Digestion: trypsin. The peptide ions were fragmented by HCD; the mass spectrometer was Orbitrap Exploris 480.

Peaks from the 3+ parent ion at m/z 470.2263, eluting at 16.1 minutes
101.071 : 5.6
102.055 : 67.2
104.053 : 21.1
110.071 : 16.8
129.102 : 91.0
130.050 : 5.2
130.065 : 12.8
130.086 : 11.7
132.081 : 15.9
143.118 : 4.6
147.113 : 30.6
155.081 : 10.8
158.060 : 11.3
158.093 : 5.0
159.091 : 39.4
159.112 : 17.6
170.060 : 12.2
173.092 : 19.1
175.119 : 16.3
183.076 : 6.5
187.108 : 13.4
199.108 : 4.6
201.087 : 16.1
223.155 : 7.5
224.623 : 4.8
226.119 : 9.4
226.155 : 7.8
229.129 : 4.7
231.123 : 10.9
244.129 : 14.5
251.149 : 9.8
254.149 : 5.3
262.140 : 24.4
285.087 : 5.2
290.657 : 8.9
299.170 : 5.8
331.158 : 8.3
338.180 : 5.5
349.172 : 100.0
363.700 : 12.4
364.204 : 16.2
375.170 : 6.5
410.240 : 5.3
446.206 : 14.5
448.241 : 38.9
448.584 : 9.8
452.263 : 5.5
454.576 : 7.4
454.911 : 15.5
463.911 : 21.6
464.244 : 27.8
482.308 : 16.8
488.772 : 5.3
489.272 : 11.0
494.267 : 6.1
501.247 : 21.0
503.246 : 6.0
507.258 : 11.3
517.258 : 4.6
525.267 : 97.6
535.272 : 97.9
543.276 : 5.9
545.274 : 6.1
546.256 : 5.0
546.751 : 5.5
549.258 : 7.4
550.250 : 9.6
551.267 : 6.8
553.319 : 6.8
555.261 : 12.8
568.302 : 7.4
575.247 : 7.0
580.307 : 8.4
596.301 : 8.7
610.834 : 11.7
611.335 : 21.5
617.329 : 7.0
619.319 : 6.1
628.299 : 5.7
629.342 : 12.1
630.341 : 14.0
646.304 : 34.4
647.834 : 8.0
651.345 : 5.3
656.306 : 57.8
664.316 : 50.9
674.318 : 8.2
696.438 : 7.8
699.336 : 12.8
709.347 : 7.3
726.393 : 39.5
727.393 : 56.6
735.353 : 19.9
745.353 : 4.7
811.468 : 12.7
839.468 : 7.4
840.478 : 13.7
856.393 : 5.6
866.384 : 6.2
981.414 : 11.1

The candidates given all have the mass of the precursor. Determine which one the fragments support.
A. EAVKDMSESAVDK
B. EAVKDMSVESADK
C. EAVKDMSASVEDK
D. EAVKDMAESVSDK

Choose D, EAVKDMAESVSDK.

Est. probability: 0.99
Identified fragments: y1 147.113 | y2 262.140 | y3 349.172 | y4 448.241 | y4++ 224.623 | y5 535.272 | y6 664.316 | y7 735.353 | y8 866.384 | y9 981.414 | y10++ 555.261 | b2 201.087 | b5 543.276 | b6 674.318 | b7 745.353 | y1-H2O 129.102 | y1-NH3 130.086 | y2-H2O 244.129 | y3-H2O 331.158 | y5-H2O 517.258 | y6-H2O 646.304 | y10-H2O++ 546.256 | y10-NH3++ 546.751 | b2-H2O 183.076 | b4-H2O 410.240 | b5-H2O 525.267 | b6-H2O 656.306 | b8-H2O 856.393 | a1 102.055 | a2 173.092 | internal-SV-CO 159.112 | internal-SV 187.108 | internal-KDM 375.170 | internal-KDMA 446.206 | M immonium 104.053